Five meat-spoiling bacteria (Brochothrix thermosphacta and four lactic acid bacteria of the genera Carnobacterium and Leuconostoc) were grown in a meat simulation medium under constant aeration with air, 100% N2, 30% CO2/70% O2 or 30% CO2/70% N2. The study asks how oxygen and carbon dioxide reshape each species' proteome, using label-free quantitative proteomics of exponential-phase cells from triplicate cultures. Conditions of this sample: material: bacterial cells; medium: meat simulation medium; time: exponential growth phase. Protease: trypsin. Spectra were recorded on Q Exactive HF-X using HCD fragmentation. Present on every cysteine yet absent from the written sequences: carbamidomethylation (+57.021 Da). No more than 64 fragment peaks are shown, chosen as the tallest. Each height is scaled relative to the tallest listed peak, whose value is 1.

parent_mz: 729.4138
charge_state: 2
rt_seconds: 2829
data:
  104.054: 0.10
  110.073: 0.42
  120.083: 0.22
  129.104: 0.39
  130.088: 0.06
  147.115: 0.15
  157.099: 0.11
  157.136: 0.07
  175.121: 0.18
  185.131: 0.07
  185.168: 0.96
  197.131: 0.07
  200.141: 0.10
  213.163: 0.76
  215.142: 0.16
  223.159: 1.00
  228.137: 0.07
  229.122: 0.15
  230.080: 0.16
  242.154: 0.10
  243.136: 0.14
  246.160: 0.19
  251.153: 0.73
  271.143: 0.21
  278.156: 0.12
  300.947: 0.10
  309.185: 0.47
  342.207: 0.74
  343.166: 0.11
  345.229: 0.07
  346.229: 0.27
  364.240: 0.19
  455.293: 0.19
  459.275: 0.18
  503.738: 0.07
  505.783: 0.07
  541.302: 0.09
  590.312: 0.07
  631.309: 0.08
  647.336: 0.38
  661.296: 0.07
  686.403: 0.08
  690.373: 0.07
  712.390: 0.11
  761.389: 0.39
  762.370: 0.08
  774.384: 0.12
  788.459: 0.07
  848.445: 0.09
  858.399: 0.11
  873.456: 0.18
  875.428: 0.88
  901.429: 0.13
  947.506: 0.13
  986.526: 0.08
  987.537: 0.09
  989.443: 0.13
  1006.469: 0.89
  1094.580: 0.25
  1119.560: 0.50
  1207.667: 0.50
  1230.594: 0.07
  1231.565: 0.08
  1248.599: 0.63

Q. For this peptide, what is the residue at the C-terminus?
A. K, that is, lysine.

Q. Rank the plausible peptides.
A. {"HIIFSVANQAVMK": 0.99}

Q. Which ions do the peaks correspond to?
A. 104.054: imm(M), 110.073: imm(H), 120.083: imm(F), 129.104: y1-H2O, 130.088: y1-NH3, 147.115: y1, 223.159: a2, 251.153: b2, 278.156: y2, 346.229: b3-H2O, 364.240: b3, 505.783: b9 2+, 541.302: b10 2+, 690.373: y6, 947.506: y9, 1094.580: y10, 1207.667: y11
Likely interfering peptide: DNLQIVLEENNR, charge 2, m/z 728.89; its peaks: 175.121: y1, 230.080: b2, 343.166: b3, 661.296: y5, 774.384: y6, 873.456: y7